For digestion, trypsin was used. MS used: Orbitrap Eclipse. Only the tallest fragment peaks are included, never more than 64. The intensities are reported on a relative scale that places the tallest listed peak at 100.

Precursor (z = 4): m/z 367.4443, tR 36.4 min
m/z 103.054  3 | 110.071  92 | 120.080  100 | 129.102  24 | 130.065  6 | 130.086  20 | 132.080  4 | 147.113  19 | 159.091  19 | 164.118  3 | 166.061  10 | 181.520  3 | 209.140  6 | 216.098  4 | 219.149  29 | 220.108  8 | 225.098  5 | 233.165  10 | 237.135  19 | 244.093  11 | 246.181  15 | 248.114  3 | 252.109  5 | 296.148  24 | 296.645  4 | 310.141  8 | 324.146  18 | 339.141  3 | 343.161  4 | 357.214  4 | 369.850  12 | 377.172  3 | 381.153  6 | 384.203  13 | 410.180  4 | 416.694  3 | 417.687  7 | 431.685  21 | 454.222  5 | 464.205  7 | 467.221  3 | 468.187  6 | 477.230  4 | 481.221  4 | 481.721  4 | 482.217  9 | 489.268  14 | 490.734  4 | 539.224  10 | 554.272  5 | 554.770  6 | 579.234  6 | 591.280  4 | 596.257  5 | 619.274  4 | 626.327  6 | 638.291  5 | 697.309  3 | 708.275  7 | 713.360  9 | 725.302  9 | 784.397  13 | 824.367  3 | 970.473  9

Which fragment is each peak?
y1 147.113
y2 246.181
y4 489.268
y5 626.327
y6 713.360
y7 784.397
y8 970.473
y9++ 554.272
y9+++ 369.850
y1-H2O 129.102
y1-NH3 130.086
y3-H2O 357.214
y8-NH3++ 477.230
a2 233.165
int VH-CO 209.140
int NE-CO 216.098
int SH 225.098
int VH 237.135
int NE 244.093
int HN 252.109
int HW 324.146
int SHN 339.141
int NEV 343.161
int HNE 381.153
int FVH 384.203
int ASHN 410.180
int SHNE 468.187
int HWAS 482.217
H immonium 110.071
F immonium 120.080
W immonium 159.091
y9++ M+1 554.770

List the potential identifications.
LFVHWASHNEVK
Probability: 99%

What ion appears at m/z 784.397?
m/z 784.397 is identified as y7, representing the last 7 residues (ASHNEVK), charge 1+.